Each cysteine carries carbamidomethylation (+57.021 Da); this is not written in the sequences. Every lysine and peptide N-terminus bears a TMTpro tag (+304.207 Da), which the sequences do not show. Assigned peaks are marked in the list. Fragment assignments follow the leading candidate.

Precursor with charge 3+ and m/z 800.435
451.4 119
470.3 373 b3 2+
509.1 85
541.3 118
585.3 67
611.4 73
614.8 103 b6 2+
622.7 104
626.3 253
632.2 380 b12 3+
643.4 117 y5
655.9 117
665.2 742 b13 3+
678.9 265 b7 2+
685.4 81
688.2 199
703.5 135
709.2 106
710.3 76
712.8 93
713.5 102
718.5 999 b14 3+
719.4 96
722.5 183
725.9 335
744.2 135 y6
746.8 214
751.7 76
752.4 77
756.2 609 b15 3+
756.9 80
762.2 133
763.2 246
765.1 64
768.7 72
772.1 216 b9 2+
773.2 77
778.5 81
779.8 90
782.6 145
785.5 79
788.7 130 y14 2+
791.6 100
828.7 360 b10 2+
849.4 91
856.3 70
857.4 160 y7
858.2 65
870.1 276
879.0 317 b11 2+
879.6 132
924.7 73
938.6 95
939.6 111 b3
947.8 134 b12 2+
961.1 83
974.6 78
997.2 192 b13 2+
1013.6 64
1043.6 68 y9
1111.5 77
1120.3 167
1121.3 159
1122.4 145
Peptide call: SKDAAFQSVLTHVCLD
How sure: 99%
PTMs: only the fixed ones; Formula: C93[13C]14H173N23[15N]4O32S; Bonds covered: 11 of 15; From protein: Outer mitochondrial transmembrane helix translocase (Atad1, Q505J9); Protein positions: 346-361

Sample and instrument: The sample material stems from Rattus norvegicus. Recorded for this sample: material: neurointermediate lobe of pituitary; strain: Sprague Dawley; fraction: 12. The protease here was trypsin. The measurements used Orbitrap Fusion Lumos as the mass spectrometer and CID for fragmentation. Fragments were measured at unit resolution, so match them within 0.5 m/z.